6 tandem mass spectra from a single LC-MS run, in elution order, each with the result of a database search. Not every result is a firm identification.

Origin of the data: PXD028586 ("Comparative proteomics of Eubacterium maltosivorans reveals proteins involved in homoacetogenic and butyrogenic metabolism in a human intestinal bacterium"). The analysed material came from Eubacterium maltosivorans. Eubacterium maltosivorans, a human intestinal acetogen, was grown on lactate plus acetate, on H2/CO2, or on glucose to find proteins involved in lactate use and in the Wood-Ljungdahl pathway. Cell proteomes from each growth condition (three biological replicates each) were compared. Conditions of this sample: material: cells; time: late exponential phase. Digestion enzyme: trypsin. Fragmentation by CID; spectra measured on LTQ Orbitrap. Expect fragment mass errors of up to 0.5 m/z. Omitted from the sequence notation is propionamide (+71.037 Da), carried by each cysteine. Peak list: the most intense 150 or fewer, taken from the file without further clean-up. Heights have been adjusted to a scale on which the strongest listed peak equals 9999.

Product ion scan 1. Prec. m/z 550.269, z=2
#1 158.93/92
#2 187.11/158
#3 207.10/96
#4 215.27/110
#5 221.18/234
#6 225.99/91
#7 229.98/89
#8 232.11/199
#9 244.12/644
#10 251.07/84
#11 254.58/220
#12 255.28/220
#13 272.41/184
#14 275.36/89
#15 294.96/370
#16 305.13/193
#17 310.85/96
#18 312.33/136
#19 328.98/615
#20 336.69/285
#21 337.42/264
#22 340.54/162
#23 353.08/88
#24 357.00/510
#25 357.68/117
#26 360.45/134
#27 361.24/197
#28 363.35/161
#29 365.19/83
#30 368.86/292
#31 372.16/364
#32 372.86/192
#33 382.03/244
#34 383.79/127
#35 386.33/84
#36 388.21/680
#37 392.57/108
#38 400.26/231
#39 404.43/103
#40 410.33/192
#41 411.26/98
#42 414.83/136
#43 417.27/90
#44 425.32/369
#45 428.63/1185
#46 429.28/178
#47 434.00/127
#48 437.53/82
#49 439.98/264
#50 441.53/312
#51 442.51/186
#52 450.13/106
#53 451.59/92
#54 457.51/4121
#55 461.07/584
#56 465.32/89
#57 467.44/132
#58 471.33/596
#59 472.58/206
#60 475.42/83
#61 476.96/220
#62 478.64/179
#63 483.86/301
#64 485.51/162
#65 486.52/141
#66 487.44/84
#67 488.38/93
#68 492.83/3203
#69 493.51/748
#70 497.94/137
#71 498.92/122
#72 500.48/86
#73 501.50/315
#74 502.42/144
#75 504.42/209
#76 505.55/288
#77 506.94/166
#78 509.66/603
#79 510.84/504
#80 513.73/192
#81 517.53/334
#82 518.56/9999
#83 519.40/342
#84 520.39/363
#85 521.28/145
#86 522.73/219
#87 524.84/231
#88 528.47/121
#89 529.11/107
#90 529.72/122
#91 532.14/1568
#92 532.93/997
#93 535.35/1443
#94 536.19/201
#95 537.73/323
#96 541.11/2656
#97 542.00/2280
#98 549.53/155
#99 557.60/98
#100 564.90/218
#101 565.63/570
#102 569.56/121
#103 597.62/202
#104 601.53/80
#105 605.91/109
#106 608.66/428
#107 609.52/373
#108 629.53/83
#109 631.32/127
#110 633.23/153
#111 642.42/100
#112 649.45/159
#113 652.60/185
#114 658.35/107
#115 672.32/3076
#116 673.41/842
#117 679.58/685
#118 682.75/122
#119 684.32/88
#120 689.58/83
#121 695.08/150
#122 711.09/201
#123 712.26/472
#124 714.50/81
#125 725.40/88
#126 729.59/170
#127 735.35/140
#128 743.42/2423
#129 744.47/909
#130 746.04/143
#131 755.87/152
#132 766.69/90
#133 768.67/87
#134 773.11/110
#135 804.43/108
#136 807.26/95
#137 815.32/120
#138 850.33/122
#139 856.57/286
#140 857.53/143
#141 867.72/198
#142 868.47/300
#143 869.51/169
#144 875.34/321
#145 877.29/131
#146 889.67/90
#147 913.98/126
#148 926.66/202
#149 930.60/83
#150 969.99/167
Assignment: DAGLAHM(+15.99)GVGR
Match confidence: very high
Calculated mass: 1098.5240 Da
Backbone bonds with an ion: 8 of 10
Neutral mass: 1098.523 Da
Assigned peaks: 388.21 y4, 535.35 y5, 672.32 y6, 743.42 y7, 856.57 y8, 428.63 y8++, 457.51 y9++, 492.83 y10++, 244.12 b3, 712.26 b7, 868.47 b9, 541.11 precursor-H2O++, 536.19 y5 isotope, 673.41 y6 isotope, 744.47 y7 isotope, 857.53 y8 isotope, 869.51 b9 isotope

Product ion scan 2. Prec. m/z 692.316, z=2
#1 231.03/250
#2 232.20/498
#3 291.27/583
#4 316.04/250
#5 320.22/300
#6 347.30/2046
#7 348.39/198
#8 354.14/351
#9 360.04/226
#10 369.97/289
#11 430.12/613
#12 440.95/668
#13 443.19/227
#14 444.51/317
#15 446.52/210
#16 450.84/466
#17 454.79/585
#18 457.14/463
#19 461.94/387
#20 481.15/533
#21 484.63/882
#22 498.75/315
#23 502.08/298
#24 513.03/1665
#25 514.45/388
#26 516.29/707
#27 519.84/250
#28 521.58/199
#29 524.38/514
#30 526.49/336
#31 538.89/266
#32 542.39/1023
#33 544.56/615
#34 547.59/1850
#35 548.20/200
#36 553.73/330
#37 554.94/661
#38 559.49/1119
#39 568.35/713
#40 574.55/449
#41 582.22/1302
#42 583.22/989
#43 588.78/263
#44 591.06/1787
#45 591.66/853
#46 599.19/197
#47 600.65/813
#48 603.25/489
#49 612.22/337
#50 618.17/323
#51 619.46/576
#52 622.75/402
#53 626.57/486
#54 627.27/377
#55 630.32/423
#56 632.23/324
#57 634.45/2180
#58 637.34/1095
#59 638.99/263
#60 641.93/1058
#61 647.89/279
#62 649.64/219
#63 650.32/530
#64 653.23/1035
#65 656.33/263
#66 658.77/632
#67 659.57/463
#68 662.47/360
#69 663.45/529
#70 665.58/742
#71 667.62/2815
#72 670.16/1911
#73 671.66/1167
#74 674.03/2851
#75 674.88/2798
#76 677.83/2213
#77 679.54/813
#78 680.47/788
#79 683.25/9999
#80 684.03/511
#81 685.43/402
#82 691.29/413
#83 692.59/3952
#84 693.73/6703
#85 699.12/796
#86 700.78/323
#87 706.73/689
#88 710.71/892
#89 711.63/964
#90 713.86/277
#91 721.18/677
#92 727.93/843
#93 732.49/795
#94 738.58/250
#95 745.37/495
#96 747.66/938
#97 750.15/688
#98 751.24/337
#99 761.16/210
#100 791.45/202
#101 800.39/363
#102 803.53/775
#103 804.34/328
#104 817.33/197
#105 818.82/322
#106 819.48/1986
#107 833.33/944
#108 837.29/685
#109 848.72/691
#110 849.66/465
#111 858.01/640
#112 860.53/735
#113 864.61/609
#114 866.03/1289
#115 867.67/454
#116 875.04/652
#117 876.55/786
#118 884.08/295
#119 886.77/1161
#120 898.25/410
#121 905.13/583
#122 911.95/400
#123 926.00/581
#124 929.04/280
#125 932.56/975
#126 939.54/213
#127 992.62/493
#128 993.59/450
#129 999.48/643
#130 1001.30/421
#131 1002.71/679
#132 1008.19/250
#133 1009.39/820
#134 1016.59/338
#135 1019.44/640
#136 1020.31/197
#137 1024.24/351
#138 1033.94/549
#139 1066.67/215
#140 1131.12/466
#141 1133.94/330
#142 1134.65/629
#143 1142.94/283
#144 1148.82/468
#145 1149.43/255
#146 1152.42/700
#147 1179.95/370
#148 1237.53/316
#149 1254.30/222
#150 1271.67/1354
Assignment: AMM(+15.99)EGTLSSLDGR
Match confidence: low
Lower-ranked matches: AM(+15.99)MEGTLSSLDGR [low]
The doubt is over which residue is modified.
Neutral mass: 1382.617 Da
Assigned peaks for the first candidate: 232.20 y2, 347.30 y3, 547.59 y5, 634.45 y6, 747.66 y7, 591.66 y11++, 637.34 b6, 1016.59 y10-H2O, 732.49 b7-H2O, 819.48 b8-H2O, 1134.65 b11-H2O, 683.25 precursor-H2O++

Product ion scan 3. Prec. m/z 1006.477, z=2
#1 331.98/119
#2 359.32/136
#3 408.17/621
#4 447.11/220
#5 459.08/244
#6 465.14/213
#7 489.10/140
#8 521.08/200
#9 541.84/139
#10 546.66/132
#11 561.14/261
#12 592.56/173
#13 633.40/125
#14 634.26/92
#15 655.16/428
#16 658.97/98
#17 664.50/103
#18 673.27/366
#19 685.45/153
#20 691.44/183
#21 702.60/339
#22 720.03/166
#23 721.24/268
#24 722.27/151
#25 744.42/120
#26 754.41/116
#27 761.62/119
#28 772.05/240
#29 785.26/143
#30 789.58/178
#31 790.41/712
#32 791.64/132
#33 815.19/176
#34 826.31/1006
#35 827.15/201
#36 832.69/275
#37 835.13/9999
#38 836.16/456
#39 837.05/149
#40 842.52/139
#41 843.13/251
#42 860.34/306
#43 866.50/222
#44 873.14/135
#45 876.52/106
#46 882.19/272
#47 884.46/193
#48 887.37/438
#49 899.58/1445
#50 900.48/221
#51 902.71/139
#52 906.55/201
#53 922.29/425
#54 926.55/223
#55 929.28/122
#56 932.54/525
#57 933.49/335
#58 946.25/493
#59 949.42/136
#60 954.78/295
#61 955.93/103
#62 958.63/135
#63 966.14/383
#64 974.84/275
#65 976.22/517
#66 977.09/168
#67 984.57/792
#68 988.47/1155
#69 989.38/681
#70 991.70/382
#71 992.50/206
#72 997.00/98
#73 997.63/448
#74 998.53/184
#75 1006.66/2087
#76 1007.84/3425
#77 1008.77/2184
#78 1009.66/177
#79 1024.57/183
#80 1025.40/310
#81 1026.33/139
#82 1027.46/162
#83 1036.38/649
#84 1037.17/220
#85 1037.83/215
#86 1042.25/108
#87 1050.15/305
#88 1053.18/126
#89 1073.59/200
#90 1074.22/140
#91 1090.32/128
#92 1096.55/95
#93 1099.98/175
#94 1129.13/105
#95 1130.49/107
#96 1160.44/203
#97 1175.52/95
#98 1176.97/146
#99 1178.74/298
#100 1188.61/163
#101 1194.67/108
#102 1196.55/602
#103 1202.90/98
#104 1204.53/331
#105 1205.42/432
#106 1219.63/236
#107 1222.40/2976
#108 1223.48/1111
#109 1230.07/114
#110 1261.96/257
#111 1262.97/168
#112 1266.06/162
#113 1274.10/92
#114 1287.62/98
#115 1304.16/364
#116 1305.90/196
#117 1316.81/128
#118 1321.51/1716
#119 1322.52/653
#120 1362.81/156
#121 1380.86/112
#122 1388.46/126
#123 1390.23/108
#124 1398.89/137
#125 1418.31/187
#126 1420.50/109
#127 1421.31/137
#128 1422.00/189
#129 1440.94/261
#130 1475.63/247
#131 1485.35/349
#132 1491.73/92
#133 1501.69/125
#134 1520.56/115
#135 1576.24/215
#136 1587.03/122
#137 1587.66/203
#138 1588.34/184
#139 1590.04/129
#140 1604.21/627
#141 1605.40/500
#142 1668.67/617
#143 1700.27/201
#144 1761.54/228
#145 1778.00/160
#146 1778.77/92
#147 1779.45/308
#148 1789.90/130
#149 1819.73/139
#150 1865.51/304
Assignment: TLEPSYVWNSNEALCSK
Match confidence: very high
Calculated mass: 2010.9357 Da
Backbone bonds with an ion: 8 of 16
Neutral mass: 2010.939 Da
Assigned peaks: 408.17 y3, 721.24 y6, 922.29 y8, 1036.38 y9, 1222.40 y10, 1321.51 y11, 1668.67 y14, 899.58 y15++, 790.41 b7, 976.22 b8, 1204.53 y10-H2O, 1205.42 y10-NH3, 673.27 b6-H2O, 1160.44 b10-NH3, 1587.66 b14-NH3, 826.31 y14-H2O++ or y14-NH3++, 835.13 y7 or y14++, 722.27 y6 isotope, 977.09 b8 isotope, 1223.48 y10 isotope, 1322.52 y11 isotope

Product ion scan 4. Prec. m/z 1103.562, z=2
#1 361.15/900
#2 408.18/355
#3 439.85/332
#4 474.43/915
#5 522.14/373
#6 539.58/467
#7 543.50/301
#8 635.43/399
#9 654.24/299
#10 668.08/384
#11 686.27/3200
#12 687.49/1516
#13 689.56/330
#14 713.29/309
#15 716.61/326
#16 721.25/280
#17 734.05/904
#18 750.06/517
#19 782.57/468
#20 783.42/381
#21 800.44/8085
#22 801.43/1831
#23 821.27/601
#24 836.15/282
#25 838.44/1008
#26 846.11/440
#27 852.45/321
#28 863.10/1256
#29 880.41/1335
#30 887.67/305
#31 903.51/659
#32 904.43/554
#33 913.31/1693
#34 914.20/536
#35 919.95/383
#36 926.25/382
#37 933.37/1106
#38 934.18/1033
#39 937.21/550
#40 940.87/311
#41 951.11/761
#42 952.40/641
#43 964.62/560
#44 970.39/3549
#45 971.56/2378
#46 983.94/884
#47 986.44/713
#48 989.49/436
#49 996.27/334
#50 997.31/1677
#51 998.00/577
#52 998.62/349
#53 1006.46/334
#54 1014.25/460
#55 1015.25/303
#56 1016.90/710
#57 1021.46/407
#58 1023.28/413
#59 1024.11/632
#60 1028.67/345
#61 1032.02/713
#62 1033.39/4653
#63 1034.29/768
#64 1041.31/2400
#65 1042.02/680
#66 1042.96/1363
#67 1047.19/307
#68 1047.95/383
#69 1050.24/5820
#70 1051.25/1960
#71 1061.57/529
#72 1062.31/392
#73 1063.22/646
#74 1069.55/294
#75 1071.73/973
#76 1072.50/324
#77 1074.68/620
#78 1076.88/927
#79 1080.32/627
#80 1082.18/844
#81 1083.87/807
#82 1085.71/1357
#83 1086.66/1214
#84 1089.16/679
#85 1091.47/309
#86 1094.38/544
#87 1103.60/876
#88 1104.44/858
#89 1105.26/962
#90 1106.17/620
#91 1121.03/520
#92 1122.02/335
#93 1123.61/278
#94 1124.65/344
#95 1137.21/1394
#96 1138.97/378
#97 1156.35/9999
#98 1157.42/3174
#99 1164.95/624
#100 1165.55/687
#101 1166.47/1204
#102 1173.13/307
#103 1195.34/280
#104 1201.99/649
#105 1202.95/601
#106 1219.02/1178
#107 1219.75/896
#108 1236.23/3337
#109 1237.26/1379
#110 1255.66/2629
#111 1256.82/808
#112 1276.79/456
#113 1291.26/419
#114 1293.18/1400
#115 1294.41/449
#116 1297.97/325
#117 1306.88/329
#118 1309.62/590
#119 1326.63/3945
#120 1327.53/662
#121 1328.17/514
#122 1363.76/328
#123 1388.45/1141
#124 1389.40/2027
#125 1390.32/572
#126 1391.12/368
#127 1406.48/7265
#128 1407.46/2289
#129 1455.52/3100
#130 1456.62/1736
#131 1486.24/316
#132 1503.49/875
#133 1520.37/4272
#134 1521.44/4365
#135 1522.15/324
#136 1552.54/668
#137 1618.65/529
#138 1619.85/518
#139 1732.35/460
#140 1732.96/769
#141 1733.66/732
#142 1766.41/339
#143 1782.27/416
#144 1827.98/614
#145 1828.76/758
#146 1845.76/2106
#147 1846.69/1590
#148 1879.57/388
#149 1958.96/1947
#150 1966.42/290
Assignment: IVNM(+15.99)NYEAVDAGINPDILTK
Match confidence: very high
Calculated mass: 2205.0987 Da
Backbone bonds with an ion: 13 of 19
Neutral mass: 2205.109 Da
Assigned peaks: 361.15 y3, 686.27 y6, 800.44 y7, 913.31 y8, 970.39 y9, 1041.31 y10, 1156.35 y11, 1255.66 y12, 1326.63 y13, 1455.52 y14, 1618.65 y15, 997.31 y18++, 880.41 b7, 951.11 b8, 1050.24 b9, 1165.55 b10, 1236.23 b11, 1293.18 b12, 1406.48 b13, 1520.37 b14, 1845.76 b17, 1958.96 b18, 952.40 y9-H2O, 1309.62 y13-NH3, 734.05 b6-NH3, 863.10 b7-NH3, 933.37 b8-H2O, 1033.39 b9-NH3, 1388.45 b13-H2O, 1389.40 b13-NH3, 1503.49 b14-NH3, 1828.76 b17-NH3, 801.43 y7 isotope, 914.20 y8 isotope, 971.56 y9 isotope, 1034.29 b9-NH3 isotope, 1051.25 b9 isotope, 1157.42 y11 isotope, 1237.26 b11 isotope, 1256.82 y12 isotope, 1327.53 y13 isotope, 1390.32 b13-NH3 isotope, 1407.46 b13 isotope, 1456.62 y14 isotope, 1521.44 b14 isotope, 1846.69 b17 isotope

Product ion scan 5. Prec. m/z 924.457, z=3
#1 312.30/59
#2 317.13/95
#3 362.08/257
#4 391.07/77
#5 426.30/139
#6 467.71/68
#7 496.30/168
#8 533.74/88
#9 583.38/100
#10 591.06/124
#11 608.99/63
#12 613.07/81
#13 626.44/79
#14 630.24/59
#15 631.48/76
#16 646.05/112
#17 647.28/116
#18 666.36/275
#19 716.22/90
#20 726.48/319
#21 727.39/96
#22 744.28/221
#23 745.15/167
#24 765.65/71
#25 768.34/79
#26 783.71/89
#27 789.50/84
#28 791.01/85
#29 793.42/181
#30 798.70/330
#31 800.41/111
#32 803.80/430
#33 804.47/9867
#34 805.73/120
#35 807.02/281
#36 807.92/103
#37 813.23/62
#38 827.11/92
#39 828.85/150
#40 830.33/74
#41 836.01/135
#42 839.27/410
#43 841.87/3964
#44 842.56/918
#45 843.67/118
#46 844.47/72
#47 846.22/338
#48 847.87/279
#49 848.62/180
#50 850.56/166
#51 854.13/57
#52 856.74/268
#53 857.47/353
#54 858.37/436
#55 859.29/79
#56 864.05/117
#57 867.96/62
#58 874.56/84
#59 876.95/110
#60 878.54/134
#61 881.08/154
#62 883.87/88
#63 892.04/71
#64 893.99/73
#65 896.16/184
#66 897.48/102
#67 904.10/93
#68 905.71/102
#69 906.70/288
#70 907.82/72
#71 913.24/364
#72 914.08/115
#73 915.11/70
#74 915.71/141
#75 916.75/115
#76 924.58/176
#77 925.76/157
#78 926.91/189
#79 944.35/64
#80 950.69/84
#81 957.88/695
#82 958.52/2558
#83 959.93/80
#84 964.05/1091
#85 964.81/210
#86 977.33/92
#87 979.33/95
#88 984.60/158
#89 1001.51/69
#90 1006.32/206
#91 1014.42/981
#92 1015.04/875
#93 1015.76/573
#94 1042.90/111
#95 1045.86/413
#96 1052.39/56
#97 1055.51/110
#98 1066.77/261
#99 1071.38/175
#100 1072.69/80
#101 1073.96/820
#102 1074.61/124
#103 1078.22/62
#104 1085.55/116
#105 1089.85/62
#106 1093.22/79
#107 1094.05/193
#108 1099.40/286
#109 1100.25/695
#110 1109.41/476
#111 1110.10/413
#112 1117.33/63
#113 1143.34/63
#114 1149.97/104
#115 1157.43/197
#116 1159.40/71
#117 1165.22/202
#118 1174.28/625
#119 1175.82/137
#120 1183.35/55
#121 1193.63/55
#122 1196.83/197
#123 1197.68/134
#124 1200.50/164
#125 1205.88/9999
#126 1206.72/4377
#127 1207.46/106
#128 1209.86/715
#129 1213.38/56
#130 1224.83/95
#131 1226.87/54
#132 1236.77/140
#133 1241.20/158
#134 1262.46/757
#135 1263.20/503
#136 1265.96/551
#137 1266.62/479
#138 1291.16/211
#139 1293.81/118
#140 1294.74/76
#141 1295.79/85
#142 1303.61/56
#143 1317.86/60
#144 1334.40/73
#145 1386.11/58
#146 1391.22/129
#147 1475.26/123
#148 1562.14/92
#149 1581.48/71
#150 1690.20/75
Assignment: TFLPDGLIGYNESAPAFEYNPEKAK
Match confidence: very high
Calculated mass: 2770.3490 Da
Backbone bonds with an ion: 6 of 24
Neutral mass: 2770.349 Da
Assigned peaks: 847.87 y15++, 957.88 y17++, 1014.42 y18++, 1099.40 y20++, 1205.88 y22++, 804.47 y22+++, 1262.46 y23++, 841.87 y23+++, 362.08 b3, 744.28 b7, 857.47 b8

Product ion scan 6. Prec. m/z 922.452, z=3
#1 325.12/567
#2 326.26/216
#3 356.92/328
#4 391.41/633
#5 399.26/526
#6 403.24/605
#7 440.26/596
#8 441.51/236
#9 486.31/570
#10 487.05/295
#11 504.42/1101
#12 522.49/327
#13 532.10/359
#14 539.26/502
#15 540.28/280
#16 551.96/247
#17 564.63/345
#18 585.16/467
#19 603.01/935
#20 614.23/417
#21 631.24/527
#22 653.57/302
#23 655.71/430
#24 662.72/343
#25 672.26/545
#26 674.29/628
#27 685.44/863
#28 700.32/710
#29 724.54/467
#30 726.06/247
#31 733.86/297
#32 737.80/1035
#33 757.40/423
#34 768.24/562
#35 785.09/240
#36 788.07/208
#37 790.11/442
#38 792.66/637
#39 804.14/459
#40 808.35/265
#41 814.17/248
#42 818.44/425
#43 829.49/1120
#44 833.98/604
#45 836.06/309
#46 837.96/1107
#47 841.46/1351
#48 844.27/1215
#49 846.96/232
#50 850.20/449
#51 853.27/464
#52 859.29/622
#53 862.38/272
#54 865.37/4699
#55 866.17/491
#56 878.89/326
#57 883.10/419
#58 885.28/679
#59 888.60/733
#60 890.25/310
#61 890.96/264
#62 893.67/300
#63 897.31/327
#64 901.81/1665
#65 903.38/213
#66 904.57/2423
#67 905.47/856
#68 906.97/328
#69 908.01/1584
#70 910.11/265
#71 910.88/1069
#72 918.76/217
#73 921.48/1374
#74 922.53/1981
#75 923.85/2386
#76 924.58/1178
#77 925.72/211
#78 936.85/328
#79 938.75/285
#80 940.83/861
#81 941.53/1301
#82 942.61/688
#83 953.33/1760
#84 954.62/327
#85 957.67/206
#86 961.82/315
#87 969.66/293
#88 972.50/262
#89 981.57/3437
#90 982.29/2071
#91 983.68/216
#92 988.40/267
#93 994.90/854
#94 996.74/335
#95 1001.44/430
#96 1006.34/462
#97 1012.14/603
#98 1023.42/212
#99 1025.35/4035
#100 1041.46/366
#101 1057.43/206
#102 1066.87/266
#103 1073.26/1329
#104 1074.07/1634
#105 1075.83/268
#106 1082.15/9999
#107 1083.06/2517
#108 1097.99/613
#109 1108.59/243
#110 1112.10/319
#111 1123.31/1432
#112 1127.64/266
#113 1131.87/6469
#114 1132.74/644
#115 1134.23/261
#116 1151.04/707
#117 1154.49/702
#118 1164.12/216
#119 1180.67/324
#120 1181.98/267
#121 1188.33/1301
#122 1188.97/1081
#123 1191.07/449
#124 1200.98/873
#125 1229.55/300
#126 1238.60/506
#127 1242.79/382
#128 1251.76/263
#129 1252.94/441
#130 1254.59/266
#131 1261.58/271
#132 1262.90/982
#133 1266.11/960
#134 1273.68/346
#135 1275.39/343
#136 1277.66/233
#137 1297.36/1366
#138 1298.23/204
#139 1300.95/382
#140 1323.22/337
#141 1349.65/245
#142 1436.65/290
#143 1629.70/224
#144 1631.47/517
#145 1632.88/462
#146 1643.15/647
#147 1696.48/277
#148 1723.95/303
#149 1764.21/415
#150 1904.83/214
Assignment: TAAM(+15.99)LVNSGSAYSQGLADAFKATFEAK
Match confidence: high
Calculated mass: 2764.3378 Da
Backbone bonds with an ion: 9 of 26
Neutral mass: 2764.334 Da
Assigned peaks: 941.53 y8, 1904.83 y18, 953.33 y18++, 981.57 y19++, 1025.35 y20++, 1082.15 y21++, 1131.87 y22++, 1188.33 y23++, 841.46 y24+++, 1297.36 y25++, 865.37 y25+++, 504.42 b5, 924.58 y8-NH3, 1073.26 y21-H2O++, 844.27 b9-NH3, 1200.98 b24-H2O++, 925.72 y8-NH3 isotope, 942.61 y8 isotope